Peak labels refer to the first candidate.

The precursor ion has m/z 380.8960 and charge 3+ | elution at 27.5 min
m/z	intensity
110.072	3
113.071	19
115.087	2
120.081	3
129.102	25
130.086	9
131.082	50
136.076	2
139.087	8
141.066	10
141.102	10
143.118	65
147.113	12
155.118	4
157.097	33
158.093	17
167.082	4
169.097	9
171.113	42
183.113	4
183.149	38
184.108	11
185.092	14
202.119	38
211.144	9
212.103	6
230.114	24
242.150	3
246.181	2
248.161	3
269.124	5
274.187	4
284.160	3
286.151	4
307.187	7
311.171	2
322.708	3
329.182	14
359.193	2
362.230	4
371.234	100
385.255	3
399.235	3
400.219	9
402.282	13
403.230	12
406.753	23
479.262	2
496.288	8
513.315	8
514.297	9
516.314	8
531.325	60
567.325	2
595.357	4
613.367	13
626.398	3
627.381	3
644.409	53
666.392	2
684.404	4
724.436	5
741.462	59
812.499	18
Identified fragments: 147.11 is y1, 246.18 is y2, 402.28 is y3, 531.33 is y4, 644.41 is y5, 322.71 is y5^2+, 741.46 is y6, 371.23 is y6^2+, 812.50 is y7, 406.75 is y7^2+, 230.11 is b2, 329.18 is b3, 400.22 is b4, 129.10 is y1-18, 130.09 is y1-17, 385.26 is y3-17, 513.32 is y4-18, 514.30 is y4-17, 626.40 is y5-18, 627.38 is y5-17, 724.44 is y6-17, 362.23 is y6-18^2+, 212.10 is b2-18, 311.17 is b3-18, 479.26 is b5-18, 131.08 is a1, 202.12 is a2, 141.10 is internal AP-28, 143.12 is internal AV-28, 169.10 is internal AP, 171.11 is internal AV, 183.15 is internal PI-28, 211.14 is internal PI, 242.15 is internal AVA, 286.15 is internal ER, 399.24 is internal IER, 496.29 is internal PIER, 595.36 is internal PIERV
Putative IDs:
1. (cam)-TAVAPIERVK - favoured, 75%
Neutral mass: 1139.666 Da

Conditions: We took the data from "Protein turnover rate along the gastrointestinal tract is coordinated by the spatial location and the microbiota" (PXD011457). Species sampled: Mus musculus. Sample details: fraction: SAX fraction pH 11. enzyme=trypsin. Fragmentation used: HCD.